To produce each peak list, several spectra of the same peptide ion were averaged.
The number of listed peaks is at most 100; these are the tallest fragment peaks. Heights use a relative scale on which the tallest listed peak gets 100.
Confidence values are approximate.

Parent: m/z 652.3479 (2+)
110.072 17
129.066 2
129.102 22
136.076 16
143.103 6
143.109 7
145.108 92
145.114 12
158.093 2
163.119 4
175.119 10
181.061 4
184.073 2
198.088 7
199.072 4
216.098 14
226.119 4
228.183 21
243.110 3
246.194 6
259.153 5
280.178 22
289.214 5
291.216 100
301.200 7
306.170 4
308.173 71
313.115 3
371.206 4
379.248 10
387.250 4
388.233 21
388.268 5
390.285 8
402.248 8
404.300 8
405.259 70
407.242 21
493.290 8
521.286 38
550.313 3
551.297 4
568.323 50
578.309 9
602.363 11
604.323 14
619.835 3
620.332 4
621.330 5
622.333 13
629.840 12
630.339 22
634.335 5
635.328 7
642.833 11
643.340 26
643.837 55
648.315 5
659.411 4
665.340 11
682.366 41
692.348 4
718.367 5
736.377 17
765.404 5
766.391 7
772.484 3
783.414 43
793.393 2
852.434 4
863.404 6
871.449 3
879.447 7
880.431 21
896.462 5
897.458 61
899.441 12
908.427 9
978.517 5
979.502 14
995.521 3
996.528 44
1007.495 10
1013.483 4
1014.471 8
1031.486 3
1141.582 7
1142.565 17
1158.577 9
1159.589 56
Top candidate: (itraq4)-YVNTNYNK(itraq4)
Confidence: secure
Alternative assignments: none in contention
Mods: an iTRAQ 4-plex tag on the N-terminus and an iTRAQ 4-plex tag on K8; Molecular formula: C53[13C]6H90N14[15N]2O17; Backbone bonds with an ion: 7 of 7; Residues whose order the peaks leave open: none
Peak annotations:
- 291.22: y1
- 145.11: intact tag
- 308.17: b1
- 405.26: y2
- 897.46: y6
- 643.84: p-NH3++
- 568.32: y3
- 996.53: y7
- 783.41: y5
- 682.37: y4
- 521.29: b3
- 643.34: p-H2O++
- 280.18: a1
- 407.24: b2
- 880.43: y6-NH3
- 388.23: y2-NH3
- 736.38: b5
- 136.08: imm Y
- 979.50: y7-NH3
- 216.10: internal NT
- 604.32: b4-H2O
- 622.33: b4
- 899.44: b6
- 665.34: y4-NH3
- 379.25: a2
- 493.29: a3
- 198.09: internal NT-H2O
- 766.39: y5-NH3
- 879.45: y6-H2O
- 765.40: y5-H2O
- 978.52: y7-H2O
- 718.37: b5-H2O
- 1013.48: b7
- 551.30: y3-NH3
- 387.25: y2-H2O
- 871.45: a6
- 550.31: y3-H2O

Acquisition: Biological source: Plasmodium falciparum. The data were collected using HCD fragmentation.